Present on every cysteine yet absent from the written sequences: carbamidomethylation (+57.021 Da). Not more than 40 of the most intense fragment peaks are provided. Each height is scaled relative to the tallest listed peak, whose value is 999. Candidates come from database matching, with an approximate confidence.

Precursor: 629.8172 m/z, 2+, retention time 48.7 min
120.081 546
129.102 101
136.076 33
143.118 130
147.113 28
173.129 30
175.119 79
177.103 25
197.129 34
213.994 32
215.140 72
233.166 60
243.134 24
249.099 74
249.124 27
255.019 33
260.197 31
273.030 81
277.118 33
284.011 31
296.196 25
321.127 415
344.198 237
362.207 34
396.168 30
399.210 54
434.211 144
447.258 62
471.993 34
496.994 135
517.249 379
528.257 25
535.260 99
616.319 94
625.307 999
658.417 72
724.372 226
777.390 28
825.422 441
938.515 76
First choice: (+42.01)-MFLTVPESHR
P(correct): 99%
Lower-ranked matches: n/a
Elemental formula: C56H87N15O16S
Matched intensity: 77%
Residues whose order the peaks leave open: M1-F2, S8-H9
Explained peaks: [(120.08, "Imm-F"), (175.12, "y1"), (197.13, "internal VP"), (215.14, "internal LT"), (321.13, "b2"), (344.20, "internal FLT-H2O"), (362.21, "internal FLT"), (399.21, "y3"), (434.21, "b3"), (517.25, "b4-H2O"), (528.26, "y4"), (535.26, "b4"), (616.32, "b5-H2O"), (625.31, "y5"), (724.37, "y6"), (825.42, "y7"), (938.52, "y8")]

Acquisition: This sample is of Homo sapiens origin. Tandem mass spectra were obtained by HCD.